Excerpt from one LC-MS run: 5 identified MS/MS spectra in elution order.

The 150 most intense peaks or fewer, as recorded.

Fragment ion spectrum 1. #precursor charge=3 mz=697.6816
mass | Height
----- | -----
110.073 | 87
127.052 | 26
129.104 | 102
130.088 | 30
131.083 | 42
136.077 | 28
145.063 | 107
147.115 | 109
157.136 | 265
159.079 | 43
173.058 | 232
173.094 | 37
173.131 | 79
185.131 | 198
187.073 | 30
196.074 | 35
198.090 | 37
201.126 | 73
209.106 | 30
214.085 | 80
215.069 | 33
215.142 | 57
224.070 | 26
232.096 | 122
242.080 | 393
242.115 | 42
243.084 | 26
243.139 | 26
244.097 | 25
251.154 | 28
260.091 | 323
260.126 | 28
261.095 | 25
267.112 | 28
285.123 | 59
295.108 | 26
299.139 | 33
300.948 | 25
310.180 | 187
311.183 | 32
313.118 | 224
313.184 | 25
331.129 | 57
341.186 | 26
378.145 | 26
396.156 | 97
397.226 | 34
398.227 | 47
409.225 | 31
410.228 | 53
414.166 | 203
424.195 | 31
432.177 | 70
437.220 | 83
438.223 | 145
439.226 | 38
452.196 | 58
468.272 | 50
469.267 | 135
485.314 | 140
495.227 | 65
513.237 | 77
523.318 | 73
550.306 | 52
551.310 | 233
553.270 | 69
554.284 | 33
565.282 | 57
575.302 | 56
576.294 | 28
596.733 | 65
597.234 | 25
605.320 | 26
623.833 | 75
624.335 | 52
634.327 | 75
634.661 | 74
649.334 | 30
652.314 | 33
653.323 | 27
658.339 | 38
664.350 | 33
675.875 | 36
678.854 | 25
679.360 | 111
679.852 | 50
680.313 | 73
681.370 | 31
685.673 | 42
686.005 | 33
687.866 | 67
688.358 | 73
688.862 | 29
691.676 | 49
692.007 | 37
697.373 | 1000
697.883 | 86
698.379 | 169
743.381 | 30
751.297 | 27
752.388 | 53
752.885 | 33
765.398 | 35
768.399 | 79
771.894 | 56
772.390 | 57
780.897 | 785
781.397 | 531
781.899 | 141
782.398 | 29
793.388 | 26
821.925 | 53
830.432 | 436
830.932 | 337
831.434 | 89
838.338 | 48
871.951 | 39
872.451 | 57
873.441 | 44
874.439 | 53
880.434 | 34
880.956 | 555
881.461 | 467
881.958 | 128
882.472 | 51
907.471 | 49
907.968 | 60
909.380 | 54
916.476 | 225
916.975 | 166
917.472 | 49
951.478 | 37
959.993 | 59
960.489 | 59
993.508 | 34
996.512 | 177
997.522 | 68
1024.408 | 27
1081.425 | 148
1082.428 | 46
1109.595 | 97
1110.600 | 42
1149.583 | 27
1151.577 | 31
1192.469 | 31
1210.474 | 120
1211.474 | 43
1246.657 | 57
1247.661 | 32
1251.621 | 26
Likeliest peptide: DGSATVGEQHIDLSKNEYK
Match confidence: very strong
Alternative assignments: none in contention
Molecular formula: C88H139N25O34
Theoretical neutral mass: 2089.9916 Da
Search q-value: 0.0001
Measured neutral mass: 2090.023 Da
What each peak is: 110.073 immonium H | 129.104 y1-H2O | 130.088 y1-NH3 | 131.083 internal SA-CO | 136.077 immonium Y | 145.063 a2 | 147.115 y1 | 159.079 internal SA | 173.058 b2 | 173.094 internal AT | 173.131 internal TV-CO | 187.073 internal GE | 201.126 internal TV | 232.096 a3 | 242.080 b3-H2O | 242.115 internal SAT-H2O | 243.084 b3-H2O iso1 | 244.097 internal NE | 251.154 internal HI | 260.091 b3 | 260.126 internal SAT | 261.095 b3 iso1 | 310.180 y2 | 311.183 y2 iso1 | 313.118 b4-H2O | 331.129 b4 | 341.186 y5++ | 414.166 b5-H2O | 432.177 b5 | 452.196 internal GEQH | 513.237 b6-H2O | 553.270 y4 | 623.833 y10++ | 624.335 y10++ iso1 | 678.854 y11-H2O++ | 681.370 y5 | 687.866 y11++ | 691.676 precursor-H2O+++ | 692.007 precursor-H2O+++ iso1 | 743.381 y12-H2O++ | 752.388 y12++ | 752.885 y12++ iso1 | 768.399 y6 | 771.894 y13-H2O++ | 772.390 y13-NH3++ | 780.897 y13++ | 781.397 y13++ iso1 | 781.899 y13++ iso2 | 782.398 y13++ iso3 | 821.925 y14-NH3++ | 830.432 y14++ | 830.932 y14++ iso1 | 831.434 y14++ iso2 | 871.951 y15-H2O++ | 872.451 y15-NH3++ | 880.956 y15++ | 881.461 y15++ iso1 | 881.958 y15++ iso2 | 907.471 y16-H2O++ | 907.968 y16-NH3++ | 916.476 y16++ | 916.975 y16++ iso1 | 917.472 y16++ iso2 | 951.478 y17-NH3++ | 959.993 y17++ | 960.489 y17++ iso1 | 996.512 y8 | 997.522 y8 iso1 | 1109.595 y9 | 1110.600 y9 iso1 | 1246.657 y10 | 1247.661 y10 iso1

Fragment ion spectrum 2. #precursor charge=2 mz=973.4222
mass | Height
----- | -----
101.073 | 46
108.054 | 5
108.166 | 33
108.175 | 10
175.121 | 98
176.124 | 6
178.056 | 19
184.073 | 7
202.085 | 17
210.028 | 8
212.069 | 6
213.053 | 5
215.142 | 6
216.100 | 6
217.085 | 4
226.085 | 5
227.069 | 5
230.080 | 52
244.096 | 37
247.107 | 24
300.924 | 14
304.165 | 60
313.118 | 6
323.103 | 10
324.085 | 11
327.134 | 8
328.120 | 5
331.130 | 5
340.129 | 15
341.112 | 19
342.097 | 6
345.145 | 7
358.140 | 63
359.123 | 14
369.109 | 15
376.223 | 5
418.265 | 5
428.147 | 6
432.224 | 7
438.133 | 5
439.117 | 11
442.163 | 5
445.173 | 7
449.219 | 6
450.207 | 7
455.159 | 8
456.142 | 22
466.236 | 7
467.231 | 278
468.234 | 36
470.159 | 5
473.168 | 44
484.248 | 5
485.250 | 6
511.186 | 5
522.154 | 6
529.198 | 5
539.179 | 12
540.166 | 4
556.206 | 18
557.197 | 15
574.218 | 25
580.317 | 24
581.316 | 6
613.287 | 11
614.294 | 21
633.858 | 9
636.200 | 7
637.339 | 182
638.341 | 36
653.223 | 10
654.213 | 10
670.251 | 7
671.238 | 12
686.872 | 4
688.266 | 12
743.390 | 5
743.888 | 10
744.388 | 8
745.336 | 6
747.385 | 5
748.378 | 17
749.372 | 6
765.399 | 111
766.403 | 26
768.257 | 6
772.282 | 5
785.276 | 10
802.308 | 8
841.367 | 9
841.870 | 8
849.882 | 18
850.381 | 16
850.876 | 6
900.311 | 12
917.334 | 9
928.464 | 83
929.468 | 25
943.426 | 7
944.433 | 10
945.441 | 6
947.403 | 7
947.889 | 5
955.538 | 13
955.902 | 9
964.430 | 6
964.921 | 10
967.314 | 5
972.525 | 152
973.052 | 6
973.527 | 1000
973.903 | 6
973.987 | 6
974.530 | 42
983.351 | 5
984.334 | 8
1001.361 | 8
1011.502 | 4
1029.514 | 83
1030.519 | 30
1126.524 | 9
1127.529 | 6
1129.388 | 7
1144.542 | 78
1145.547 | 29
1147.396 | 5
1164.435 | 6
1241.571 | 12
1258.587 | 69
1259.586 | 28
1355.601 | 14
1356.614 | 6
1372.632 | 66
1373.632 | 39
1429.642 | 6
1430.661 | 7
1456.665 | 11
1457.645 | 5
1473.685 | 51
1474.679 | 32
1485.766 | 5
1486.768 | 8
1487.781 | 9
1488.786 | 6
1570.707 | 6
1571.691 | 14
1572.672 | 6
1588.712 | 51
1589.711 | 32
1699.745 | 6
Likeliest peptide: NDQDTNNDTYQGIYER
Match confidence: very strong
Alternative assignments: none in contention
Molecular formula: C79H116N24O34
Theoretical neutral mass: 1944.8086 Da
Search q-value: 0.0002
Measured neutral mass: 1944.830 Da
What each peak is: 101.073 immonium Q | 175.121 y1 | 176.124 y1 iso1 | 202.085 a2 | 212.069 b2-H2O | 213.053 b2-NH3 | 216.100 internal TN | 217.085 internal DT | 230.080 b2 | 244.096 internal DQ | 304.165 y2 | 313.118 internal DTN-H2O | 327.134 internal QDT-H2O | 331.130 internal DTN | 340.129 b3-H2O | 341.112 b3-NH3 | 345.145 internal QDT | 358.140 b3 | 359.123 internal DQD | 445.173 a4 | 449.219 y3-H2O | 450.207 y3-NH3 | 455.159 b4-H2O | 456.142 b4-NH3 | 467.231 y3 | 468.234 y3 iso1 | 473.168 b4 | 556.206 b5-H2O | 557.197 b5-NH3 | 574.218 b5 | 580.317 y4 | 581.316 y4 iso1 | 637.339 y5 | 638.341 y5 iso1 | 670.251 b6-H2O | 671.238 b6-NH3 | 688.266 b6 | 747.385 y6-H2O | 748.378 y6-NH3 | 765.399 y6 | 766.403 y6 iso1 | 785.276 b7-NH3 | 802.308 b7 | 849.882 y14-H2O++ | 850.381 y14-H2O++ iso1 | 850.876 y14-H2O++ iso2 | 900.311 b8-NH3 | 917.334 b8 | 928.464 y7 | 929.468 y7 iso1 | 1001.361 b9-NH3 | 1011.502 y8-H2O | 1029.514 y8 | 1030.519 y8 iso1 | 1126.524 y9-H2O | 1127.529 y9-H2O iso1 | 1144.542 y9 | 1145.547 y9 iso1 | 1241.571 y10-NH3 | 1258.587 y10 | 1259.586 y10 iso1 | 1355.601 y11-NH3 | 1356.614 y11-NH3 iso1 | 1372.632 y11 | 1373.632 y11 iso1 | 1456.665 y12-NH3 | 1473.685 y12 | 1474.679 y12 iso1 | 1570.707 y13-H2O | 1571.691 y13-NH3 | 1588.712 y13 | 1589.711 y13 iso1 | 1699.745 y14-NH3

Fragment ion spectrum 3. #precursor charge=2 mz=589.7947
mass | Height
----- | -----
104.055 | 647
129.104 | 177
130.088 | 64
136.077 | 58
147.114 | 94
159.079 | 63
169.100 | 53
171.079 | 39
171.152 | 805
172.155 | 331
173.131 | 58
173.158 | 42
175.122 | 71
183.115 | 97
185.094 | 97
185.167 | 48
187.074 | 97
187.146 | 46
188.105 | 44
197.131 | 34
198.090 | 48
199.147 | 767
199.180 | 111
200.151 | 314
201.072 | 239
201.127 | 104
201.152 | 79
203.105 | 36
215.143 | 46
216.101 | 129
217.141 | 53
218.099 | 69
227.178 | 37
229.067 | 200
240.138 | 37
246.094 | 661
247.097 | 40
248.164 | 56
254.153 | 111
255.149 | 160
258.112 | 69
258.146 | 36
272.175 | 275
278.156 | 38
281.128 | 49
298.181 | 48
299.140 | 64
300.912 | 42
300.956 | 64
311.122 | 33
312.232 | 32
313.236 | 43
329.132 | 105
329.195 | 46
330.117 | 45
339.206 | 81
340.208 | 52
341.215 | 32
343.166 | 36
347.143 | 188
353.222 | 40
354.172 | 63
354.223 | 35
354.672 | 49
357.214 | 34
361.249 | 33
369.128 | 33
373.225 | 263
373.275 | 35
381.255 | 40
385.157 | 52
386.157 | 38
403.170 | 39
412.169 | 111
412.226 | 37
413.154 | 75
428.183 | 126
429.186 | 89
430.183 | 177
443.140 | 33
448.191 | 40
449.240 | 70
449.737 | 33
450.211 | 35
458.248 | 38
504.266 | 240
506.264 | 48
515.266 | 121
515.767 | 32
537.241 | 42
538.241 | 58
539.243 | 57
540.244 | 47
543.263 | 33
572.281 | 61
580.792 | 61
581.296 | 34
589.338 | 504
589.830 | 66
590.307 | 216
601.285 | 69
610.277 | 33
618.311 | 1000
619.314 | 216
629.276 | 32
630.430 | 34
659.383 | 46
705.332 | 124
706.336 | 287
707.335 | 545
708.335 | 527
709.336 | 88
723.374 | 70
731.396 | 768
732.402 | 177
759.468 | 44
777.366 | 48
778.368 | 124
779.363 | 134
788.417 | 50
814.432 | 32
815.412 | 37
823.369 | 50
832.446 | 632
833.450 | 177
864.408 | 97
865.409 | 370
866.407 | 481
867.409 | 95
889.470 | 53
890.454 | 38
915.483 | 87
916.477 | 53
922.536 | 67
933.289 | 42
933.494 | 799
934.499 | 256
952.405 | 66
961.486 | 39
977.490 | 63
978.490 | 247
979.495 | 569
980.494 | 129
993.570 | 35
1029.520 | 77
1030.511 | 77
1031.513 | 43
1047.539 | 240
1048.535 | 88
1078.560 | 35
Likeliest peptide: MNTTINMTPR
Match confidence: very strong
Alternative assignments: none in contention
Molecular formula: C47H83N15O16S2
Theoretical neutral mass: 1177.5584 Da
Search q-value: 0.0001
Measured neutral mass: 1177.575 Da
What each peak is: 104.055 immonium M | 175.122 y1 | 185.094 internal TT-H2O | 187.146 internal TI-CO | 188.105 internal NT-CO | 197.131 internal TI-H2O | 198.090 internal NT-H2O | 203.105 internal TT | 215.143 internal TI | 216.101 internal NT | 218.099 a2 | 229.067 b2-NH3 | 246.094 b2 | 247.097 b2 iso1 | 255.149 y2-NH3 | 272.175 y2 | 329.132 b3-H2O | 330.117 b3-NH3 | 347.143 b3 | 373.225 y3 | 430.183 b4-H2O | 448.191 b4 | 458.248 y8-H2O++ | 504.266 y4 | 515.266 y9-H2O++ | 515.767 y9-H2O++ iso1 | 543.263 b5-H2O | 580.792 precursor-H2O++ | 581.296 precursor-H2O++ iso1 | 601.285 y5-NH3 | 618.311 y5 | 619.314 y5 iso1 | 731.396 y6 | 732.402 y6 iso1 | 814.432 y7-H2O | 815.412 y7-NH3 | 832.446 y7 | 833.450 y7 iso1 | 915.483 y8-H2O | 933.494 y8 | 934.499 y8 iso1 | 1029.520 y9-H2O | 1030.511 y9-NH3 | 1031.513 y9-NH3 iso1 | 1047.539 y9 | 1048.535 y9 iso1

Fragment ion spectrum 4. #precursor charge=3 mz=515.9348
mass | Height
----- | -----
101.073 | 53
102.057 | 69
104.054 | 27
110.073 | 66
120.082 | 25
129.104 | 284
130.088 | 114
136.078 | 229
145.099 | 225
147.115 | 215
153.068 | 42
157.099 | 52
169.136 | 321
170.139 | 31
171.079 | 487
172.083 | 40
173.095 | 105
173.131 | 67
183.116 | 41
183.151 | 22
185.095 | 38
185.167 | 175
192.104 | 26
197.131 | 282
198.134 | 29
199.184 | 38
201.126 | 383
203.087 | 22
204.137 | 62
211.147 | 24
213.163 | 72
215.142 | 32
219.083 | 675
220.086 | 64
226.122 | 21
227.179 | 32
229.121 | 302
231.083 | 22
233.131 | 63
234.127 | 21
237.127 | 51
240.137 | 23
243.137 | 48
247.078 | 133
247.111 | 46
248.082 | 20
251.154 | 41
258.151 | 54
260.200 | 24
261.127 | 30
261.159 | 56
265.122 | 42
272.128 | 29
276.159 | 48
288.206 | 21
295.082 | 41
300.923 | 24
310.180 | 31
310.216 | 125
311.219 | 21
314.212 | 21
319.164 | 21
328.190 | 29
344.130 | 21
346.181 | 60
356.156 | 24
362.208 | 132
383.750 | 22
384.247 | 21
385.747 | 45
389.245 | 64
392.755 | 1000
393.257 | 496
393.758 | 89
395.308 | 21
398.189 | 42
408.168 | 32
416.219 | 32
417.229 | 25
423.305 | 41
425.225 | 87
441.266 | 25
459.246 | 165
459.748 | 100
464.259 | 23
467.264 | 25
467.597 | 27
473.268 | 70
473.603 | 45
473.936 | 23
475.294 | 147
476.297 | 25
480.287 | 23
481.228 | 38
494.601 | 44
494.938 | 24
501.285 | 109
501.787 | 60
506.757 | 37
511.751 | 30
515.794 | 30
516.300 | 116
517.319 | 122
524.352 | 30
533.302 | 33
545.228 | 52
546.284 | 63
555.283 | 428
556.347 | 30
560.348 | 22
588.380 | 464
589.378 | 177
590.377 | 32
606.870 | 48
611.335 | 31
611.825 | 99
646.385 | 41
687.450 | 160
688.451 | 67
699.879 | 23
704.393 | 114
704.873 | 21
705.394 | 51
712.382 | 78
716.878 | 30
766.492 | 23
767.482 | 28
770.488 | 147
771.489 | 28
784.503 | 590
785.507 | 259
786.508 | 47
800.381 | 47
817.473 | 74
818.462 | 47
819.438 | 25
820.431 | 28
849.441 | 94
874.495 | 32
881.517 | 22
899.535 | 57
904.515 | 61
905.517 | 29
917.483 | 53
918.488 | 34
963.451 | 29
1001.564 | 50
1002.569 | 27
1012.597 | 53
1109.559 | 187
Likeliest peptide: M[Oxidation]M[Oxidation]LHPSIDSLLEK
Match confidence: strong
Alternative assignments: none in contention
Molecular formula: C66H112N16O22S2
Theoretical neutral mass: 1544.7579 Da
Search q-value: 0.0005
Measured neutral mass: 1544.783 Da
What each peak is: 102.057 immonium E | 104.054 immonium M | 110.073 immonium H | 129.104 y1-H2O | 130.088 y1-NH3 | 147.115 y1 | 231.083 b2-CH4SO | 258.151 y2-H2O | 276.159 y2 | 295.082 b2 | 356.156 b6-H2O++ | 389.245 y3 | 408.168 b3 | 481.228 b4-CH4SO | 494.601 precursor-CH4SO+++ | 494.938 precursor-CH4SO+++ iso1 | 501.285 y9++ | 501.787 y9++ iso1 | 545.228 b4 | 699.879 y12++ | 704.393 y6 | 705.394 y6 iso1 | 817.473 y7 | 904.515 y8 | 905.517 y8 iso1 | 1001.564 y9 | 1002.569 y9 iso1
Likely co-fragmented peptide: DMPVLLTNK, 2+, precursor 515.79. Ions: 247.078 b2 | 261.159 y2 | 344.130 b3 | 362.208 y3 | 475.294 y4 | 588.380 y5 | 687.450 y6 | 784.503 y7

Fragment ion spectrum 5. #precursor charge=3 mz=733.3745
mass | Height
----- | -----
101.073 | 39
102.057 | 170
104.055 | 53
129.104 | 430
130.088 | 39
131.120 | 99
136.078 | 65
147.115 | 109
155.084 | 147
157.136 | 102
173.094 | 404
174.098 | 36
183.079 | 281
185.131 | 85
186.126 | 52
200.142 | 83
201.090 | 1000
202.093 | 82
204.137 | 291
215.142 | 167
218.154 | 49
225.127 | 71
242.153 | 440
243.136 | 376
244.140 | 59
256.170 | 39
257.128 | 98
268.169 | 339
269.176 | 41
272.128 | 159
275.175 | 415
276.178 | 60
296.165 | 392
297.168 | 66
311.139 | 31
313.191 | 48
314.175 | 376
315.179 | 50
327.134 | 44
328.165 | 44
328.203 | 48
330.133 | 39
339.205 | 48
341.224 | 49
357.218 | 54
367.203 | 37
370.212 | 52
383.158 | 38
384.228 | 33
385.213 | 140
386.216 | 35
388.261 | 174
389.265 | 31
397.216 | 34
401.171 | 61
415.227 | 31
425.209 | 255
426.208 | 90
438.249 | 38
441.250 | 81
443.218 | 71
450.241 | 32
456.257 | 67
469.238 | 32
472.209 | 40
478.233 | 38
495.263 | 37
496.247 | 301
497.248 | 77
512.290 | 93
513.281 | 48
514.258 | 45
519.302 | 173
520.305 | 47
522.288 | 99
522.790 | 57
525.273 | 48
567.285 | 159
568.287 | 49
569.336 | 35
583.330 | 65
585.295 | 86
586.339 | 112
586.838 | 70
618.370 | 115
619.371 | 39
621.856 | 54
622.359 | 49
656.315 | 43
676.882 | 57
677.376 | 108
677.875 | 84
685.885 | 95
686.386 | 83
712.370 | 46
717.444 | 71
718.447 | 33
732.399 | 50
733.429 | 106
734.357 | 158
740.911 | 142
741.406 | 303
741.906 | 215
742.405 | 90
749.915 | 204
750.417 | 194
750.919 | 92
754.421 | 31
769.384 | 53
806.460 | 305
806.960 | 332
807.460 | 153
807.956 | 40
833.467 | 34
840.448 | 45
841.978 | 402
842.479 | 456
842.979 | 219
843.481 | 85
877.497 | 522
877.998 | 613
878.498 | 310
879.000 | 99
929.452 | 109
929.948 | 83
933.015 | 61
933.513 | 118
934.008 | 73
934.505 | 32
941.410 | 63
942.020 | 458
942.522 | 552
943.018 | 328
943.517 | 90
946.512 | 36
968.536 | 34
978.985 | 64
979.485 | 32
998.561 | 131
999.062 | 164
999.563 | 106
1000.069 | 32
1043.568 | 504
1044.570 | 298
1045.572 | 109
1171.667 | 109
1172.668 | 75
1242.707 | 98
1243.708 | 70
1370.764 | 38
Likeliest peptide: LQVPLKVDSNYGDSWYDAK
Match confidence: strong
Alternative assignments: none in contention
Molecular formula: C100H148N24O32
Theoretical neutral mass: 2197.0691 Da
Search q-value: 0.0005
Measured neutral mass: 2197.102 Da
What each peak is: 101.073 immonium Q | 129.104 y1-H2O | 130.088 y1-NH3 | 136.078 immonium Y | 147.115 y1 | 200.142 y2-H2O | 218.154 y2 | 225.127 b2-NH3 | 242.153 b2 | 341.224 b3 | 478.233 y4-H2O | 496.247 y4 | 497.248 y4 iso1 | 929.452 y16++ | 929.948 y16++ iso1 | 941.410 y8 | 978.985 y17++ | 979.485 y17++ iso1
Likely co-fragmented peptide: EAIEAAIQQAKPNDVVMIAGK, 3+, precursor 732.74. Ions: 201.090 b2 | 204.137 y2 | 275.175 y3 | 314.175 b3 | 388.261 y4 | 443.218 b4 | 514.258 b5 | 519.302 y5 | 585.295 b6 | 618.370 y6 | 717.444 y7 | 946.512 y9 | 1043.568 y10 | 1171.667 y11 | 1242.707 y12 | 1370.764 y13

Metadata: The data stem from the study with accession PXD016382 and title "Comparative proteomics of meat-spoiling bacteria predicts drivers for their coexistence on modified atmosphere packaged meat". Sample details: material: bacterial cells; medium: meat simulation medium; time: exponential growth phase. The proteins were cleaved with trypsin. The spectra come from Q Exactive HF-X, and fragmentation was by HCD.